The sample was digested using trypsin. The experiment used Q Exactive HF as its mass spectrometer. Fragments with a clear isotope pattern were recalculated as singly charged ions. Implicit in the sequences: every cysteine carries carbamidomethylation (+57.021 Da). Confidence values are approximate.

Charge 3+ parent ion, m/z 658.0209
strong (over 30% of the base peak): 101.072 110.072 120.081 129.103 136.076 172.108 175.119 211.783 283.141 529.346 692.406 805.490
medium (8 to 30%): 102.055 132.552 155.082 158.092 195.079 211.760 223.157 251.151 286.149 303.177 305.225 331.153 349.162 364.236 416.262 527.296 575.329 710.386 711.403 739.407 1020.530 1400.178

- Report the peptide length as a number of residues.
  16 residues in total.

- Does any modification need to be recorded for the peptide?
  Yes, as follows: oxidation on M10.

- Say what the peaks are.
  m/z 175.12: y1 +R
m/z 303.18: y2 +Q
m/z 416.26: y3 +I
m/z 529.35: y4 +L
m/z 692.41: y5 +Y
m/z 805.49: y6 +L
m/z 349.16: b3 +NPH
m/z 575.33: b5 +LI
m/z 1020.53: b9
m/z 158.09: y1-NH3
m/z 286.15: y2-NH3
m/z 195.08: b2-NH3
m/z 331.15: b3-H2O
m/z 155.08: int PG
m/z 223.16: int HL-CO
m/z 251.15: int HL
m/z 283.14: int PGQ
m/z 364.24: int HLI
m/z 527.30: int HLIY
m/z 101.07: immonium Q
m/z 110.07: immonium H
m/z 136.08: immonium Y

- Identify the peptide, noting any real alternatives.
  NPHLIYPGQM(ox)LYLIQR (firm)

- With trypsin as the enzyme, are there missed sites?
  The peptide contains none.